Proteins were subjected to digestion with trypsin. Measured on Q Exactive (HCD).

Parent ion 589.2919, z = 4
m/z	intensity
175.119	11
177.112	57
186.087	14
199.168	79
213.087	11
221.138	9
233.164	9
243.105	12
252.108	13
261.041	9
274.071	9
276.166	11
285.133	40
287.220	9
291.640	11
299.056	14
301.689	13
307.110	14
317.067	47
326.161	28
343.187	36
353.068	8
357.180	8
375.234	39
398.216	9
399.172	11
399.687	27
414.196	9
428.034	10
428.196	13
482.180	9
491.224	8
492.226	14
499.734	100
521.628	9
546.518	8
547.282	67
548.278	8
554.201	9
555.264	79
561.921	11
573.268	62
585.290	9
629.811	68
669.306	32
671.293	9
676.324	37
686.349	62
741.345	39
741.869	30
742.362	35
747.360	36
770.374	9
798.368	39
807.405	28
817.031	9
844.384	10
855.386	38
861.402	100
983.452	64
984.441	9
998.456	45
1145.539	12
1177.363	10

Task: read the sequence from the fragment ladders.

The neutral mass is 2353.138 Da for the 4+ precursor at m/z 589.2919.

Here is the y series, read from the C-terminus and starting from water plus a proton (19.018):
y1 175.119: +156.101 = R
y2 276.166: +101.047 = T
y3 375.234: +99.068 = V
y5 547.282: +172.048 = a gap that could be D + G
y6 676.324: +129.042 = E
y7 747.360: +71.036 = A
y8 861.402: +114.042 = N
y9 998.456: +137.054 = H
y10 1145.539: +147.083 = F
Beyond the last y ion, up to the whole peptide (MH+): 1208.61 = a gap, not read here

b ladder, read from the N-terminal end, beginning with a proton (1.007):
b2 343.187: +342.180 = a gap that could be R + W
b4 555.264: +212.077 = a gap that could be D + P
b5 741.345: +186.081 = W
b6 798.368: +57.023 = G
b7 855.386: +57.018 = G
b8 983.452: +128.066 = Q

Across the two ladders, b 983.452 to the complement of y 1145.539: 226.16 = a gap consistent with L/I + L/I

Together the steps give <342.180><212.077>WGGQ<226.16>FHNAE<172.048>VTR, with each open stretch written as its mass.

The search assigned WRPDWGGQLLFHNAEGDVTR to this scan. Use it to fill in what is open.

WR accounts for the 342.180 gap (calc. 342.180).
PD accounts for the 212.077 gap (calc. 212.080).
LL accounts for the 226.16 gap (calc. 226.168).
GD accounts for the 172.048 gap (calc. 172.048).
Calculated mass 2353.135 Da; observed 2353.138 Da.

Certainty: 0.99
Annotated peaks: 499.734 -> y9 2+ | 861.402 -> y8 | 555.264 -> b4 | 629.811 -> y11 2+ | 547.282 -> y5 | 983.452 -> b8 | 573.268 -> y10 2+ | 686.349 -> y12 2+ | 998.456 -> y9 | 285.133 -> internal FH | 375.234 -> y3 | 741.345 -> b5 | 798.368 -> b6 | 855.386 -> b7 | 676.324 -> y6 | 747.360 -> y7 | 343.187 -> b2 | 741.869 -> y13-NH3 2+ | 326.161 -> b2-NH3 | 807.405 -> y15 2+ | 399.687 -> b6 2+ | 186.087 -> internal GQ | 492.226 -> b8 2+ | 428.196 -> b7 2+ | 252.108 -> internal HN | 1145.539 -> y10 | 213.087 -> internal PD | 175.119 -> y1 | 276.166 -> y2 | 844.384 -> y8-NH3 | 770.374 -> y14-NH3 2+ | 398.216 -> internal LFH | 491.224 -> y9-NH3 2+